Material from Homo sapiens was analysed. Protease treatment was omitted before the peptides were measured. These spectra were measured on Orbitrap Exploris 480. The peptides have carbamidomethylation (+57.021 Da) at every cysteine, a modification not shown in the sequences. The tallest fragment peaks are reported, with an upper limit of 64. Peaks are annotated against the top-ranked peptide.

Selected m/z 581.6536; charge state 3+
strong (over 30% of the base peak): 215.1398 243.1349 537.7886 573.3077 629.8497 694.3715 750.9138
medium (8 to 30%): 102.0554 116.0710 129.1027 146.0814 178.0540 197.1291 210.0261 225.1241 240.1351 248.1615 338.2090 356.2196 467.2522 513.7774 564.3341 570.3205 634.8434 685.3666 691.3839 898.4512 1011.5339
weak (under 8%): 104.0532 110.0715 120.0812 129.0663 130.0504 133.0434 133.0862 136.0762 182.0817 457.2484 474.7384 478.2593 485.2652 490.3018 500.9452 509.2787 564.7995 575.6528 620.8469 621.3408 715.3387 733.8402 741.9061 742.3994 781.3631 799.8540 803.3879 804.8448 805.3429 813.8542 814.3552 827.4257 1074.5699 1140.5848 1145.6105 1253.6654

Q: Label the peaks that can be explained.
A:
102.0554	a_1
116.0710	y_2-NH3++
129.0663	int. AG
215.1398	a_2
225.1241	b_2-H2O
243.1349	b_2
248.1615	y_2
338.2090	b_3-H2O
356.2196	b_3
467.2522	b_4-H2O
485.2652	b_4
490.3018	y_4
500.9452	y_14+++
509.2787	y_9++
537.7886	y_10++
564.7995	y_11-NH3++
573.3077	y_11++
575.6528	parent-H2O+++
620.8469	y_12-H2O++
621.3408	y_12-NH3++
629.8497	y_12++
685.3666	y_13-H2O++
694.3715	y_13++
741.9061	y_14-H2O++
742.3994	y_14-NH3++
750.9138	y_14++
1074.5699	y_10
1145.6105	y_11
1253.6654	b_12

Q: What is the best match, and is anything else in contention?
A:
1. EILELAGNAARDNKKT: 0.99